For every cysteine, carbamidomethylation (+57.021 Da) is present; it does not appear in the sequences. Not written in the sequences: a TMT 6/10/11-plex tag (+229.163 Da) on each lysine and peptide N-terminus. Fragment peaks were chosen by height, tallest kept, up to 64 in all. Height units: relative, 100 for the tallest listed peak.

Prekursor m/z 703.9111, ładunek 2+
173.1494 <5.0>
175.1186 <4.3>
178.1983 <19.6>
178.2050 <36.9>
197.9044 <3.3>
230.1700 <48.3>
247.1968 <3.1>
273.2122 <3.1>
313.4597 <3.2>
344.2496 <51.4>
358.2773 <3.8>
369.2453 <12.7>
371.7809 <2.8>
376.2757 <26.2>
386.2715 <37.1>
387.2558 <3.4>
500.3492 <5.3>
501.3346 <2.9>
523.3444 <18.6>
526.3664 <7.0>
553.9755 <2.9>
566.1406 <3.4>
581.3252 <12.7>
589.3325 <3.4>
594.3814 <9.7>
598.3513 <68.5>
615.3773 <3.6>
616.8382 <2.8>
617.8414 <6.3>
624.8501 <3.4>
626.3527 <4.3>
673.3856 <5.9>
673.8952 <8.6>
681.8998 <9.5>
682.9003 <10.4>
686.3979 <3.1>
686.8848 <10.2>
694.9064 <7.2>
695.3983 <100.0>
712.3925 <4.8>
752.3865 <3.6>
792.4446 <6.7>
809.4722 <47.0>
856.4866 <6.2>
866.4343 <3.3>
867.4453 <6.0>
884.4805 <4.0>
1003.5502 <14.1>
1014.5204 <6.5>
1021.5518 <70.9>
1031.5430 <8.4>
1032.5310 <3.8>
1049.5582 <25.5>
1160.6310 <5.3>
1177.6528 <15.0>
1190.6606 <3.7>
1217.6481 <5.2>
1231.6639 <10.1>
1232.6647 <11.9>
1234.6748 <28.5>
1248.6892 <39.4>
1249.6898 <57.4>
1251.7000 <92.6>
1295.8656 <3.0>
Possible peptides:
  RPDNTAFK (99%)
Formula: C57[13C]8H105N15[15N]2O17 | Mass error: -0.5 ppm | Bonds covered: 6 of 7 | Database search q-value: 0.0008 | From protein: Cell cycle control protein 50A (Tmem30a, Q8VEK0) | Location: 27-34 | Species: Mus musculus | Measured neutral mass: 1405.808 Da
Labelled peaks: 376.2757 y1+, 523.3444 y2+, 594.3814 y3+, 809.4722 y5+, 1021.5518 y7+, 386.2715 b1+, 598.3513 b3+, 712.3925 b4+, 884.4805 b6+, 1031.5430 b7+, 792.4446 y5-NH3+, 1003.5502 y7-H2O+, 581.3252 b3-NH3+, 867.4453 b6-NH3+, 1014.5204 b7-NH3+, 358.2773 a1+, 856.4866 a6+, 694.9064 parent-H2O++, 695.3983 parent-NH3++, 230.1700 cleaved tag

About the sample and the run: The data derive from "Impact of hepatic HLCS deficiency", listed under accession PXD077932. Taxon: Mus musculus. Sample details: run type: fraction series; material: liver; genotype: Hlcs floxed; time: 24 h fasted; tmt mix: eGFP-injected control and iCre-injected Hlcs liver knockout; fraction: 4. Peptides were generated by digestion with trypsin. Spectra were acquired by HCD fragmentation; the instrument was Orbitrap Fusion Lumos.